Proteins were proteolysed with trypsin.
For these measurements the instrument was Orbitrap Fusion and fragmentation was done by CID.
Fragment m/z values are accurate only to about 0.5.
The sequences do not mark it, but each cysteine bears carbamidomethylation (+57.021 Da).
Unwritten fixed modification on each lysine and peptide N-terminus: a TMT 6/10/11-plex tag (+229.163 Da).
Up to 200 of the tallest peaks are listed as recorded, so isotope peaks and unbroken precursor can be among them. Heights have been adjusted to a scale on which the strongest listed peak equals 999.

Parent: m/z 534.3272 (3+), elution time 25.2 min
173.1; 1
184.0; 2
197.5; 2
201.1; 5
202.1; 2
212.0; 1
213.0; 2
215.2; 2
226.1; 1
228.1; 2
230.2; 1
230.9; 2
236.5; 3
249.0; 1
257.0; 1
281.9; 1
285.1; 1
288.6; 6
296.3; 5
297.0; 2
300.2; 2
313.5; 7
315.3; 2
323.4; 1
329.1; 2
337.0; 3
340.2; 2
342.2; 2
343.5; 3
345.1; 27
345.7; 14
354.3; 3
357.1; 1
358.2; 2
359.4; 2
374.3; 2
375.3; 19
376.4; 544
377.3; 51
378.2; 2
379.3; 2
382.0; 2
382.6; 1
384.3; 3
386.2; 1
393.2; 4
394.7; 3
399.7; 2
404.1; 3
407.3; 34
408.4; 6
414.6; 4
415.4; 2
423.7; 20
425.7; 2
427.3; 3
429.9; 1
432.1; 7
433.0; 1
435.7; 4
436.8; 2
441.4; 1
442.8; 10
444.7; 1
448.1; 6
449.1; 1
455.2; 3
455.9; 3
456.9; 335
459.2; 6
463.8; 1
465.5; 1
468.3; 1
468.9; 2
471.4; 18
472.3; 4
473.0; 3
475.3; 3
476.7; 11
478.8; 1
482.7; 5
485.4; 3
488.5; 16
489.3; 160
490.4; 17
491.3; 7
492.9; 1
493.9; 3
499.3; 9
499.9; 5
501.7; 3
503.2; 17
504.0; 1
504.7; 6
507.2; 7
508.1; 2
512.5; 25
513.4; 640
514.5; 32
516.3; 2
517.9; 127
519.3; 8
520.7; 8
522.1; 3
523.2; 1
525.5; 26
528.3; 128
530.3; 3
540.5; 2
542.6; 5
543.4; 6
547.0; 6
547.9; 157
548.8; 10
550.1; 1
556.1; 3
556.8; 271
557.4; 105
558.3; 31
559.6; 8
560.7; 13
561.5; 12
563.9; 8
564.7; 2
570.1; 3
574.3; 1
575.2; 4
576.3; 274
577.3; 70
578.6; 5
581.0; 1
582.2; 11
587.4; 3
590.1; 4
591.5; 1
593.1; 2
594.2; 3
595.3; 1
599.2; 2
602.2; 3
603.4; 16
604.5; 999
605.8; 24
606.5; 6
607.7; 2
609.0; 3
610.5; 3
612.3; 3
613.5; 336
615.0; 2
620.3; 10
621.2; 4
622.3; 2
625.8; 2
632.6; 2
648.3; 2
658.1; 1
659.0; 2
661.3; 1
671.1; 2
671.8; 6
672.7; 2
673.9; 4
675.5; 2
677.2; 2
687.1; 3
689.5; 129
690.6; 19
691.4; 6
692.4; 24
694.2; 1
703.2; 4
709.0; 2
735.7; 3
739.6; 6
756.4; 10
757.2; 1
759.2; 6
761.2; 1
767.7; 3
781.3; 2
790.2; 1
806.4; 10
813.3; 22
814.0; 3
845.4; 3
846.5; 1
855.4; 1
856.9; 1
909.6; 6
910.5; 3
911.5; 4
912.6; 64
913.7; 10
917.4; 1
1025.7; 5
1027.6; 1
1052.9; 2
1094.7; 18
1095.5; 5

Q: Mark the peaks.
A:
- 376.4: y1
- 489.3: y2
- 576.3: y3
- 689.5: y4
- 423.7: y6^2
- 345.1: b1
- 813.3: b6
- 407.3: b6^2
- 912.6: b7
- 456.9: b7^2
- 513.4: b8^2
- 556.8: b9^2
- 613.5: b10^2
- 547.9: b9-H2O^2
- 604.5: b10-H2O^2
- 528.3: parent-H2O^3
- 377.3: y1 isotope
- 490.4: y2 isotope
- 577.3: y3 isotope
- 690.6: y4 isotope
- 913.7: b7 isotope

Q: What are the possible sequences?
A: DSVPQGVISLK, probability 99%

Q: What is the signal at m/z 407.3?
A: The ion observed at m/z 407.3 is b6^2. It represents the first 6 residues (DSVPQG), charge 2+.

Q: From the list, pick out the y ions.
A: y1, y2, y3, y4 and y6.

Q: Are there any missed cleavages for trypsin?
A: No, none.

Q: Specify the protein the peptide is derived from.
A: Long-chain fatty acid transport protein 6 (SLC27A6, Q9Y2P4), residues 184 to 194.